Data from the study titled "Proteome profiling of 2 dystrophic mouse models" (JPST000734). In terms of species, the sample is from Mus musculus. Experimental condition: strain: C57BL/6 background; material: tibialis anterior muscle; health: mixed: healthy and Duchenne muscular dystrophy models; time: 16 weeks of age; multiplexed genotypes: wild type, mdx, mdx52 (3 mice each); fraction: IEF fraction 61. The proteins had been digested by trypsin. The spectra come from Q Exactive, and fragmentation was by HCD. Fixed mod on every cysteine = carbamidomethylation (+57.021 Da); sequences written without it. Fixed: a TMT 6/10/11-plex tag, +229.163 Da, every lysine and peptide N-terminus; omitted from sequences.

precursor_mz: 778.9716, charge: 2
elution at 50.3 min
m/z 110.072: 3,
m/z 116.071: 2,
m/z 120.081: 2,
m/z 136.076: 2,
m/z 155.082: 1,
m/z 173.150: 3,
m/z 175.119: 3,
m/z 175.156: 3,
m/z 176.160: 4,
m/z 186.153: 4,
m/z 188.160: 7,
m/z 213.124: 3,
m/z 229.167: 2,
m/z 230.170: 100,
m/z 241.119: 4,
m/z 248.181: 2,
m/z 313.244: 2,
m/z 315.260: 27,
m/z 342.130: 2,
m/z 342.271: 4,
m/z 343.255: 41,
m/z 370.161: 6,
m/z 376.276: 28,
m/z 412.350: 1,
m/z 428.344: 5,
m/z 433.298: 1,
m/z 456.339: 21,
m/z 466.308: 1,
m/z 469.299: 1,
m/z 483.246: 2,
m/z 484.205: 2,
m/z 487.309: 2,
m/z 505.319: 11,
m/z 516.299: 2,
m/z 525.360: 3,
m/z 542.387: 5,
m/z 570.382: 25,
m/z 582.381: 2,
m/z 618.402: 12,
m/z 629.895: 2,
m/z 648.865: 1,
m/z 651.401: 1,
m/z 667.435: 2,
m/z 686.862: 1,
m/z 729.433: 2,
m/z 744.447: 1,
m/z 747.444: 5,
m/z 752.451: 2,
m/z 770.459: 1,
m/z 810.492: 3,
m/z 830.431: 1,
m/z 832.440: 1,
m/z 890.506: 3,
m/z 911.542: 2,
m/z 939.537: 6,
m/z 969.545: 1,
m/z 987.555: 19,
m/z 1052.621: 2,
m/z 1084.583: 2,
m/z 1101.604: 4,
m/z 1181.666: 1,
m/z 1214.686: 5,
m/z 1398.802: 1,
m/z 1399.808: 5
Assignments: intact tag at 230.170 | b1 at 343.255 | y1 at 376.276 | a1 at 315.260 | b3 at 570.382 | b2 at 456.339 | y6 at 987.555 | y3 at 618.402 | y2 at 505.319 | b6 at 939.537 | internal PE(+14.02)E at 370.161 | a3 at 542.387 | y4 at 747.444 | y8 at 1214.686 | a2 at 428.344 | y7 at 1101.604 | internal PE(+14.02) at 241.119 | internal PE(+14.02)-CO at 213.124 | b5 at 810.492 | y5 at 890.506 | y4-H2O at 729.433 | y2-H2O at 487.309 | internal PE(+14.02)EI at 483.246 | a6 at 911.542 | b7 at 1052.621 | y7-NH3 at 1084.583 | b4 at 667.435 | internal NPE(+14.02)E at 484.205 | precursor-NH3++ at 770.459 | b8 at 1181.666 | y6-H2O at 969.545
Likeliest peptide: ILNPE(+14.02)EIEK
Certainty: fairly high, 90%
Theoretical neutral mass: 1555.9227 Da; Precursor error: +3.8 ppm; Explained intensity: 82%; Bond coverage: 8 of 8; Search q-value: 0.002; Protein: Proteasome subunit alpha type-7 (Psma7, Q9Z2U0); Location: 219-227; Measured neutral mass: 1555.929 Da; Order not shown by the fragments: none